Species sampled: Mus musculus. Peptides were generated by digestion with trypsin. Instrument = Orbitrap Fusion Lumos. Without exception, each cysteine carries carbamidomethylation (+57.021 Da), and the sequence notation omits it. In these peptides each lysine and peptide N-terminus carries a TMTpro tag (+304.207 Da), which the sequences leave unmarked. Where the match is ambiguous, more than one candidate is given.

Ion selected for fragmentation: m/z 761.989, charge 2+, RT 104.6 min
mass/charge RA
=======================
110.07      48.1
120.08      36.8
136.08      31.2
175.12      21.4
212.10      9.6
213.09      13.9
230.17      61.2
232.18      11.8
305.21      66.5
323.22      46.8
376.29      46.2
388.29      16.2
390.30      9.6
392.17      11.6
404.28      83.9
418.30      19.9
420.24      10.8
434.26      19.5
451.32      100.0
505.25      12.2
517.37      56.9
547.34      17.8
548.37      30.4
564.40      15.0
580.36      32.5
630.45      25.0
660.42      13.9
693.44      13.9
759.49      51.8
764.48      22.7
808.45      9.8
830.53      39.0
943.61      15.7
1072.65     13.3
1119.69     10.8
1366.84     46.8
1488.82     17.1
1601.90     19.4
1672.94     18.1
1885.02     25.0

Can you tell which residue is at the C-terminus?
Lysine, written K.

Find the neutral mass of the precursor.
Evaluating 2 × (m/z − 1.00728) gives 1521.963 Da.

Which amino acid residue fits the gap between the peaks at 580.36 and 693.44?
Observed difference: 113.08. Matching residue: leucine or isoleucine (L/I). Residue mass: 113.08.

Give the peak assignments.
451.32	y1
580.36	y2
693.44	y3
764.48	y4
1119.69	y7
404.28	b1
517.37	b2
630.45	b3
759.49	b4
830.53	b5
943.61	b6
1072.65	b7
376.29	a1
305.21	tag ion

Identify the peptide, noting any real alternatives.
VLLEAIEK (99%)

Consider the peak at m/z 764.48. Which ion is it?
The peak at m/z 764.48 is assigned to y4, which represents the last 4 residues (AIEK), charge 1+.

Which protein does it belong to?
Pre-mRNA-processing factor 39 (Prpf39, Q8K2Z2), residues 513 to 520.